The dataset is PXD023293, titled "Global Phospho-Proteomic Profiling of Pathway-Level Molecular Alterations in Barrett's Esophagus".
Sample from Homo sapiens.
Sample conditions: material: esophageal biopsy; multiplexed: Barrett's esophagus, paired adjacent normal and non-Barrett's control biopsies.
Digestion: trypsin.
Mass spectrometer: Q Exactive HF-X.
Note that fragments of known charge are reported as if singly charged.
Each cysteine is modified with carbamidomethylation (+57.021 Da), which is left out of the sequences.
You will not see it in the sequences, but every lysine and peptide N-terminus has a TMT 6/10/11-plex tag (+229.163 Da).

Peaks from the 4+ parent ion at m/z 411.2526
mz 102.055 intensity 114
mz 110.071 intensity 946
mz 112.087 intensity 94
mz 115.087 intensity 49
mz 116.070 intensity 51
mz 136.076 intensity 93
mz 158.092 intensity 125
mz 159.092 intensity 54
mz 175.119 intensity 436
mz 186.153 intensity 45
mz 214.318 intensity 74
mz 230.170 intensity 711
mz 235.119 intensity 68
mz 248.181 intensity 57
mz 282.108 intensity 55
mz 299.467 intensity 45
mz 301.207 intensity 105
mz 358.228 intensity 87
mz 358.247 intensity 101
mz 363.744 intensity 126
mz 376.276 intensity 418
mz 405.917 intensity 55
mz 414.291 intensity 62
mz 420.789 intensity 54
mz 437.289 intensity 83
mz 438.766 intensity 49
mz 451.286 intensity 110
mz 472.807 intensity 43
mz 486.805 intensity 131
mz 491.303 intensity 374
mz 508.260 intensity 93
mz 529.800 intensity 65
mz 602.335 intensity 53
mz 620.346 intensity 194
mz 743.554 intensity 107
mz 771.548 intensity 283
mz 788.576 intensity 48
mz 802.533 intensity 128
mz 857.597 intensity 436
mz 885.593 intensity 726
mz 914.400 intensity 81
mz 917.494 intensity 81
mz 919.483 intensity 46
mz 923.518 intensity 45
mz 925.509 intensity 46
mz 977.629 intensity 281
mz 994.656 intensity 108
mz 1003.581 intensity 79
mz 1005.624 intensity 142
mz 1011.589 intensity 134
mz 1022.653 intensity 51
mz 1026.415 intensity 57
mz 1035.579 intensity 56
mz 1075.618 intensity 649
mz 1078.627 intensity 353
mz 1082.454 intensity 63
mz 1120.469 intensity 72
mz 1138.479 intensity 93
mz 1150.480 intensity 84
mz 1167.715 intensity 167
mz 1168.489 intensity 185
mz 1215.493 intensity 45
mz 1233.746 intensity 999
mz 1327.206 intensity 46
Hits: {"ALKNHEDK": "high, 99%"}
Mods: only the fixed ones
Elemental formula: C64[13C]12H127N16[15N]3O20
Calculated mass: 1640.9818 Da
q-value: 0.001
Stretches of unproven order: none
Fragment annotation:
376.276,y1 +K
491.303,y2 +D
620.346,y3 +E
301.207,b1 +A
414.291,b2 +L
771.548,b3 +K
885.593,b4 +N
1022.653,b5 +H
602.335,y3-H2O
1005.624,b5-NH3
743.554,a3
857.597,a4
994.656,a5
102.055,imm E
110.071,imm H
230.170,tag ion